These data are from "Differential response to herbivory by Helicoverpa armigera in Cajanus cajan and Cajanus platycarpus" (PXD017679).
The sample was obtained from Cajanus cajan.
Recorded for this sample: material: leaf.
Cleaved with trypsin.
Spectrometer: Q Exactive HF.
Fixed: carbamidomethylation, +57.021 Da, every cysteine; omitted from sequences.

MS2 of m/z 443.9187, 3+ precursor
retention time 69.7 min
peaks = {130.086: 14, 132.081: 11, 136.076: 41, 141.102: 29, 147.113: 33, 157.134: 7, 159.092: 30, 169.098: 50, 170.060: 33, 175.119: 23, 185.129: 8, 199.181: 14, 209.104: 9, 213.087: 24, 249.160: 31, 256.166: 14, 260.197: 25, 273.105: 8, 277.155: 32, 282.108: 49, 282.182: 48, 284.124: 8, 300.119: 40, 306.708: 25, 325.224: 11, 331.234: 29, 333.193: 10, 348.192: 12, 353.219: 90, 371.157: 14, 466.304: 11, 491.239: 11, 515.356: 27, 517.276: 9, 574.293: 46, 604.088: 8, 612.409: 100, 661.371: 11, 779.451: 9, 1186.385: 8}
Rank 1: LYAPDSAPALAIK - 99%
Elemental formula: C62H100N14O18
Monoisotopic mass: 1328.7340 Da
Error: +0.2 ppm
Explained intensity: 63%
Species: Cajanus cajan
Neutral mass: 1328.734 Da
Order taken from the database: L1-Y2, P4-A7, A9-L10
Annotation: y1-NH3 130.086 | Imm-Y 136.076 | y1 147.113 | a2 249.160 | int(ALA) 256.166 | y2 260.197 | b2 277.155 | int(PDS-H2O) 282.108 | int(PAL) 282.182 | int(APD) 284.124 | int(PDS) 300.119 | y6^2 306.708 | y3 331.234 | b3 348.192 | int(APAL) 353.219 | int(APDS) 371.157 | int(PALAI) 466.304 | y5 515.356 | y6 612.409